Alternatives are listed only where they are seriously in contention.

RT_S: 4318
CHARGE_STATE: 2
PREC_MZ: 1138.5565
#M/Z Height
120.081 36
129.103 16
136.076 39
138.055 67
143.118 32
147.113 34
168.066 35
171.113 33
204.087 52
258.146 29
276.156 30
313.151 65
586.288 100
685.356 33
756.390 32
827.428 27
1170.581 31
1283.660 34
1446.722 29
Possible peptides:
  GLDPTNMTYLTNQAAVYFEK (very high, 99%)
Modified residues: none
Theoretical neutral mass: 2275.0831 Da
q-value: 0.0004
From protein: Stress-induced-phosphoprotein 1 (STIP1, F7E1X2)
Protein's organism: Equus caballus
Measured neutral mass: 2275.098 Da
Order not fixed by the main ion series: G1-L2, D3-T8, T11-Q13, Y17-F18
Marked peaks: imm F 120.081, y1-H2O 129.103, imm Y 136.076, a2 143.118, y1 147.113, b2 171.113, a3 258.146, y2 276.156, internal PTN 313.151, y4 586.288, y5 685.356, y6 756.390, y7 827.428, y10 1170.581, y11 1283.660, y12 1446.722

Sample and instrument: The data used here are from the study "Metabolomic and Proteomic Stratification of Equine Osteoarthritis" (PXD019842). Organism of origin: Equus caballus. Conditions of this sample: material: synovial fluid; extract: ProteoMiner depleted. The protein sample was treated with trypsin for digestion. Mass spectrometer used: Q Exactive.